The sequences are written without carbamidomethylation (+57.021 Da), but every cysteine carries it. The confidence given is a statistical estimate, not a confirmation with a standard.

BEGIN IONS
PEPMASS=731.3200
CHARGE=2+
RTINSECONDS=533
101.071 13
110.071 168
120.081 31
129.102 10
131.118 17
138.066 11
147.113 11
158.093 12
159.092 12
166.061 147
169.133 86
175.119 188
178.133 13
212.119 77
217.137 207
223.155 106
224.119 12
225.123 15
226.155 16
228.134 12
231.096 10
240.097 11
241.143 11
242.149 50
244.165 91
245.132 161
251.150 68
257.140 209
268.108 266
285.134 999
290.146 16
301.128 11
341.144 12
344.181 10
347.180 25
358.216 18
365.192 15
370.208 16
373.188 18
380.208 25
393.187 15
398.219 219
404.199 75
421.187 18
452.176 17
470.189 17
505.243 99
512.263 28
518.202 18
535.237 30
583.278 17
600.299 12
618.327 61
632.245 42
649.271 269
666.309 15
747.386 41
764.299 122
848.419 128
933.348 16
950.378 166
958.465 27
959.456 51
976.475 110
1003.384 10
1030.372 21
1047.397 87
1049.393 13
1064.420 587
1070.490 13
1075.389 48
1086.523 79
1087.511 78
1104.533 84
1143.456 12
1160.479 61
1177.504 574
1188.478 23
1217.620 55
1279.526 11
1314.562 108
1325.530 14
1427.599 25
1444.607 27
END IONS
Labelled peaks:
Imm-H	110.071
Imm-F	120.081
y(1)-NH3	158.093
Imm-W	159.092
y(1)	175.119
int HI-CO	223.155
int IN	228.134
int HI	251.150
a(2)	257.140
b(2)	285.134
y(2)	290.146
int NW	301.128
int HIN	365.192
b(3)-H2O	380.208
b(3)	398.219
y(3)	421.187
b(4)	512.263
y(4)-NH3	518.202
y(5)-NH3	632.245
y(5)	649.271
y(6)	764.299
y(7)-NH3	933.348
y(7)	950.378
y(8)-NH3	1047.397
y(8)	1064.420
y(9)-NH3	1160.479
y(9)	1177.504
y(10)	1314.562
Peptide matches:
- FHINWDNNMDR: 99%
PTMs: none | Molecular formula: C63H88N20O19S | Bond coverage: 9 of 10 | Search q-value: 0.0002 | Observed mass: 1460.625 Da | Order taken from the database: none

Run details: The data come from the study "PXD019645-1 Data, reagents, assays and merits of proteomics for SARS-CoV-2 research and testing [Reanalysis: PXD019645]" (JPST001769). Cell line proteomes, likely fractionated for deep coverage and in part stable isotope labelled; LC-MS/MS on Orbitrap Fusion Lumos; reprocessed with MaxQuant. Peptides were produced with trypsin as the protease. The experiment used Orbitrap Fusion Lumos as its mass spectrometer.